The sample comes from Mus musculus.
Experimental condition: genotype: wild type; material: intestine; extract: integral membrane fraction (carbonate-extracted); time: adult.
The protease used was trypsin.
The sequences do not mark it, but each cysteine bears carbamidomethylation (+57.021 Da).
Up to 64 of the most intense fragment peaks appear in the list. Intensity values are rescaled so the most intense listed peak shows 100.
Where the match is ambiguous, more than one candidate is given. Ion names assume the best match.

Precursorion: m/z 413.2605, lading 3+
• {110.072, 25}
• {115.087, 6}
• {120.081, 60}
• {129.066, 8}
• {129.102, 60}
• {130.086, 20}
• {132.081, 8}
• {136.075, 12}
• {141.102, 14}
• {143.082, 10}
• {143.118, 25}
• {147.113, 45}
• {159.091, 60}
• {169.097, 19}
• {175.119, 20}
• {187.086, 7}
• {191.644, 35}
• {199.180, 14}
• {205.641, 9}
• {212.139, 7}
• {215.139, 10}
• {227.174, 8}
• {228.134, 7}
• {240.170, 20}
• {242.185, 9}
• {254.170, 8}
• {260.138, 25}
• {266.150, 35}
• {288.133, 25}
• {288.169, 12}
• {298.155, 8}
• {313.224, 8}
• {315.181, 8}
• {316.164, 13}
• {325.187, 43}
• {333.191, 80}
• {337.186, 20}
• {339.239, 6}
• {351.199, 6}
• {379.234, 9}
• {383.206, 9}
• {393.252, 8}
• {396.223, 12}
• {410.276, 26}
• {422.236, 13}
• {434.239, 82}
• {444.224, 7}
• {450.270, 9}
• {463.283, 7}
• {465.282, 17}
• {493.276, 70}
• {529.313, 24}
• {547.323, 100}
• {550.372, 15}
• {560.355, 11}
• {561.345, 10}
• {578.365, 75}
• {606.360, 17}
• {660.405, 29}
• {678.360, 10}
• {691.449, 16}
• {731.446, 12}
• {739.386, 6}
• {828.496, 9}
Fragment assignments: 147.11 = y1 +K; 333.19 = y2 +W; 434.24 = y3 +T; 547.32 = y4 +L; 660.41 = y5 +I; 731.45 = y6 +A; 828.50 = y7 +P; 463.28 = y8^2 +P; 242.19 = b2 +LK; 313.22 = b3 +A; 410.28 = b4 +P; 205.64 = b4^2; 254.17 = b5^2 +P; 578.37 = b6 +A; 691.45 = b7 +I; 129.10 = y1-H2O; 130.09 = y1-NH3; 315.18 = y2-H2O; 316.16 = y2-NH3; 529.31 = y4-H2O; 393.25 = b4-NH3; 560.36 = b6-H2O; 561.35 = b6-NH3; 550.37 = a6; 141.10 = internal AP-CO; 169.10 = internal AP; 199.18 = internal IL-CO; 215.14 = internal LT; 227.17 = internal IL; 260.14 = internal TW-CO; 266.15 = internal APP; 288.13 = internal TW; 337.19 = internal APPA; 379.23 = internal PPAI; 159.09 = immonium W
Peptide call: LKAPPAILTWK
Certainty: 0.99
Alternatives: none close
Formula: C61H100N14O13; Error: +0.2 ppm; Intensity explained: 65%; Species: Mus musculus